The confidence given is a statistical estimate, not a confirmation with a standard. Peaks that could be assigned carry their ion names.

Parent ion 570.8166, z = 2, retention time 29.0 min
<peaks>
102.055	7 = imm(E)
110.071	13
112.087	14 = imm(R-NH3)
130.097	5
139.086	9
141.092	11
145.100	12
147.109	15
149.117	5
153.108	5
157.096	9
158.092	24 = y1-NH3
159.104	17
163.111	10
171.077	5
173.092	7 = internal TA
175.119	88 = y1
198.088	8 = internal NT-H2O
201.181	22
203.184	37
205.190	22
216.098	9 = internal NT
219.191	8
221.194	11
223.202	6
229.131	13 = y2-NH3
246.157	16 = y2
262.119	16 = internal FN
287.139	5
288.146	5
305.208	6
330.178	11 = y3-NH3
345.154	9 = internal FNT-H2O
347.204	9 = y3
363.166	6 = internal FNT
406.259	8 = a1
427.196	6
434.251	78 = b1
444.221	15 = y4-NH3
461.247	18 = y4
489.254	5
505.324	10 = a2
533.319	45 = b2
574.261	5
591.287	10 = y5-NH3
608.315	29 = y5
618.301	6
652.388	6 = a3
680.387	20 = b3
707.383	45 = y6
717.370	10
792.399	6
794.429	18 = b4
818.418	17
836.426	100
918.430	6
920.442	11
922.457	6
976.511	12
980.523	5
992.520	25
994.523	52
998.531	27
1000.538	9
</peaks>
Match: [iTRAQ8plex]-EVFNTAR, probability 99%
Modifications: an iTRAQ 8-plex tag on the N-terminus
Elemental formula: C43[13C]7H81N14[15N]O15
Precursor error: -4.8 ppm
Intensity explained: 50%
Backbone bonds with an ion: 6 of 6
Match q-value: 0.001
Measured neutral mass: 1139.619 Da
Stretches of unproven order: none

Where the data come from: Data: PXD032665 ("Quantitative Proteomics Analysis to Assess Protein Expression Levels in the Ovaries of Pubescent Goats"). The sample comes from Capra hircus. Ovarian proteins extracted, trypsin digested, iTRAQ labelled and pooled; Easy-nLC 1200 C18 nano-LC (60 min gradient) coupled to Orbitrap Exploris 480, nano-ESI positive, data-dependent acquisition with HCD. The sample: strain: Anhui white goat; material: ovary; itraq mix: prepubertal and pubertal ovaries. Enzyme: trypsin.